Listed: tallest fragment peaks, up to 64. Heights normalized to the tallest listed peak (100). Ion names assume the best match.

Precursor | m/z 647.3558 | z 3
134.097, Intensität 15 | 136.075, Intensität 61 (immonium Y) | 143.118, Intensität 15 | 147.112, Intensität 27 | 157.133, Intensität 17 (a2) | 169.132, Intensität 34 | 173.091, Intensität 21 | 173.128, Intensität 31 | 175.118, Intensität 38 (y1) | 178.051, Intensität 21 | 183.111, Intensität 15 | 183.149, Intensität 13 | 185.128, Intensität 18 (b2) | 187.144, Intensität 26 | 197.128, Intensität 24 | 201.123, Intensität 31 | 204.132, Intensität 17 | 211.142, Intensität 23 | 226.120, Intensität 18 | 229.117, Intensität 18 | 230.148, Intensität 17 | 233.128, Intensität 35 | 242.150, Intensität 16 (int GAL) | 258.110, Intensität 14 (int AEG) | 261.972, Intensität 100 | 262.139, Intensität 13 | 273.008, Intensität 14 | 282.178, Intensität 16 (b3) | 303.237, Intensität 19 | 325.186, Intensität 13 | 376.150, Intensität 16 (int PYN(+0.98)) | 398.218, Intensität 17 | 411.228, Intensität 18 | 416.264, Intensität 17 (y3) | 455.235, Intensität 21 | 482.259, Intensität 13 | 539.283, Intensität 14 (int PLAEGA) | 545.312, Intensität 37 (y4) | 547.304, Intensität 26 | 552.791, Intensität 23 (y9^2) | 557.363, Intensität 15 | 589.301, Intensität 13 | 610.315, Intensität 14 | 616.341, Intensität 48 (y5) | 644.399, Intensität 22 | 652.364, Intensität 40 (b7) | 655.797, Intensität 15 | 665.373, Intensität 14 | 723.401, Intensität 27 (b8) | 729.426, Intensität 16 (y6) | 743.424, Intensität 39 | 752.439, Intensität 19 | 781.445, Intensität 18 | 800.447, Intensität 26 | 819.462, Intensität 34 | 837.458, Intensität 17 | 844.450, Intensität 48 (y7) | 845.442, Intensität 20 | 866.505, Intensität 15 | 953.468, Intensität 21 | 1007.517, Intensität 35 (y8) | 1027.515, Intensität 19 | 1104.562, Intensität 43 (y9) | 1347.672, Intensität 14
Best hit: IAPLAEGALPYN(+0.98)LAELQR
Chance of being right: 99%
Modified residues: deamidation on N12
Theoretical neutral mass: 1939.0415 Da
Matched intensity: 35%
Bonds covered: 12 of 17
Protein match: Electrogenic aspartate/glutamate antiporter SLC25A12, mitochondrial (SLC25A12, O75746)
Position in protein: 292-309
Species: Homo sapiens
Observed mass: 1939.046 Da
Residues whose order the peaks leave open: I1-A2, L4-G7, L16-Q17

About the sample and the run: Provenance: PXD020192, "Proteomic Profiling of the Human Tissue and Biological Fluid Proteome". The sample was obtained from Homo sapiens. Sample conditions: material: frontal cortex; clinical group: normal. Proteins were proteolysed with trypsin. Instrument: Q Exactive HF; fragmentation: HCD.